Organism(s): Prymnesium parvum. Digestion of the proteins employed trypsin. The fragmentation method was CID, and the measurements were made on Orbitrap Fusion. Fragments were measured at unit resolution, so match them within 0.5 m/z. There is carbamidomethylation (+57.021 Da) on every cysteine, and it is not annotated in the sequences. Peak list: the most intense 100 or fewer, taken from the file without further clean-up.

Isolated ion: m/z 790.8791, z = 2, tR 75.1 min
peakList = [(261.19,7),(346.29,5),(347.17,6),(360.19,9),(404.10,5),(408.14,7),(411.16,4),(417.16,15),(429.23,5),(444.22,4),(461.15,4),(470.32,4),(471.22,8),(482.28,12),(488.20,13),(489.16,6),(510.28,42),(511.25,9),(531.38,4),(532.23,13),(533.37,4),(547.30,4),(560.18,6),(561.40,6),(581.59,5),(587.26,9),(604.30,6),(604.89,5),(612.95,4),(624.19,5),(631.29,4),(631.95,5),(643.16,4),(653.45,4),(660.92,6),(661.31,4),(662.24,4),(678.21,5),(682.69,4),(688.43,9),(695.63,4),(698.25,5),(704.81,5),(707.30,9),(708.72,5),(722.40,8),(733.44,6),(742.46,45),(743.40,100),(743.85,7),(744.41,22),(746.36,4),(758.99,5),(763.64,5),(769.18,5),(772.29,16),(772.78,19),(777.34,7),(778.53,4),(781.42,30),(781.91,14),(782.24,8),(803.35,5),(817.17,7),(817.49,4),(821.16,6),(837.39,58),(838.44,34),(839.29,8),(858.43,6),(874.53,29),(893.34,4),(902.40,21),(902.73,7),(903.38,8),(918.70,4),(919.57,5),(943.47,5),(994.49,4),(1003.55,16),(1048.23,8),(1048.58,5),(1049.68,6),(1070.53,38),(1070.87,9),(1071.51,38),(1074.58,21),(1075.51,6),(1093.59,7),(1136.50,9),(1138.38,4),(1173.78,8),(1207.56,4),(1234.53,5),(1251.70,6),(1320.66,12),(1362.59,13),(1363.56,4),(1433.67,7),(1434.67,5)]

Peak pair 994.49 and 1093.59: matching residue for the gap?
The gap equals 99.10 and corresponds to valine (V), which has a residue mass of 99.07.

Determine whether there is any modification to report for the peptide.
No, none to report.

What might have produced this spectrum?
EMFVAEGETVQVGGK
Certainty: firm, 99%

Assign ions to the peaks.
y4 (360.19), b3 (408.14), y5-H2O (470.32), y5 (488.20), y6 or y12++ (587.26), y7 (688.43), b6 (707.30), b7-H2O (746.36), prec-H2O++ (781.42), y8 (817.49), y9 (874.53), b8 (893.34), b9 (994.49), y10 (1003.55), y11 (1074.58), b10 (1093.59), y12 (1173.78), y13 or b12 (1320.66), y14-H2O (1433.67)

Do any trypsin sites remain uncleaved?
Zero.

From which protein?
dihydrolipoyllysine-residue succinyltransferase (AB1Y20_022056, A0AB34JFR1), residues 220 to 234.